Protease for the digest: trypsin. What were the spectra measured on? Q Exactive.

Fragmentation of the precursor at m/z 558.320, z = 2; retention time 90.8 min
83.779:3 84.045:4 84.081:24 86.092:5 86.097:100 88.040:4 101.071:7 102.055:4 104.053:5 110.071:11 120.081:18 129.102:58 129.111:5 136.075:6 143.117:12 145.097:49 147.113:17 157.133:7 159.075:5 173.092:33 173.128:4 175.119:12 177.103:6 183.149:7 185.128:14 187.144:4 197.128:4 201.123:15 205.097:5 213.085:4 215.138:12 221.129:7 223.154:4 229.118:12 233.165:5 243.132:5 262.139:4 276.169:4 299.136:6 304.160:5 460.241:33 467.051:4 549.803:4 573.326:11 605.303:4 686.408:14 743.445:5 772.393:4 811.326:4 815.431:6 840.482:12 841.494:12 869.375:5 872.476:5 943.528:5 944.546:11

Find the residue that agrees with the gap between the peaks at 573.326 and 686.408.
Subtraction gives 113.082, which matches the residue mass of leucine or isoleucine (L/I) (113.084).

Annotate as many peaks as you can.
- imm(L/I), 86.097
- y1-H2O, 129.102
- a2, 145.097
- b2, 173.092
- y4, 460.241
- imm(K-NH3), 84.081
- y1, 147.113
- y6, 686.408
- y5, 573.326
- b4-H2O, 299.136
- AS internal, 159.075
- prec-NH3 2+, 549.803
- y2, 262.139
- imm(D), 88.040

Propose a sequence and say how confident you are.
TASGILLPTDK [firm]

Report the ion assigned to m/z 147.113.
m/z 147.113 is due to y1, that is, the last residue (K), charge 1+.